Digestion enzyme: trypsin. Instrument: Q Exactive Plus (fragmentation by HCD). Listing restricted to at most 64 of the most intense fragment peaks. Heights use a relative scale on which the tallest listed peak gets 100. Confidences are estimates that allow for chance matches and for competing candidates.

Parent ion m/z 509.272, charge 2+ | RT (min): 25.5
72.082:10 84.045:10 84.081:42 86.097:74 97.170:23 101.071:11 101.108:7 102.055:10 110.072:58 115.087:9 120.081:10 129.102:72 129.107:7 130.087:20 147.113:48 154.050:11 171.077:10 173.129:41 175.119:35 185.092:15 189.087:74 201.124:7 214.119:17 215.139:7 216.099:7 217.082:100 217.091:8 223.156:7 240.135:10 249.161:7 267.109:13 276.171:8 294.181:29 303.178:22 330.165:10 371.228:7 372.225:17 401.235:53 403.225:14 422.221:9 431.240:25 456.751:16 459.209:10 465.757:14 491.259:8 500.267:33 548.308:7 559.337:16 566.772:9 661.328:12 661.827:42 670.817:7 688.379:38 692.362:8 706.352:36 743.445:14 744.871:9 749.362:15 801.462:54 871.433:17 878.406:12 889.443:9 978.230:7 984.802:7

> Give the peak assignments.
147.11: y(1)
294.18: y(2)
431.24: y(3)
559.34: y(4)
688.38: y(5)
801.46: y(6)
401.24: y(6)++
465.76: y(7)++
217.08: b(2)
330.17: b(3)
459.21: b(4)
871.43: b(7)
129.10: y(1)-H2O
130.09: y(1)-NH3
276.17: y(2)-H2O
456.75: y(7)-H2O++
706.35: b(6)-H2O
189.09: a(2)
500.27: precursor-H2O++
371.23: internal IEK
84.05: imm. E-H2O
84.08: imm. K-NH3
86.10: imm. L/I
101.11: imm. K
102.06: imm. E
110.07: imm. H
120.08: imm. F

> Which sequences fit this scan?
{"SEIEKHFK": "99%"}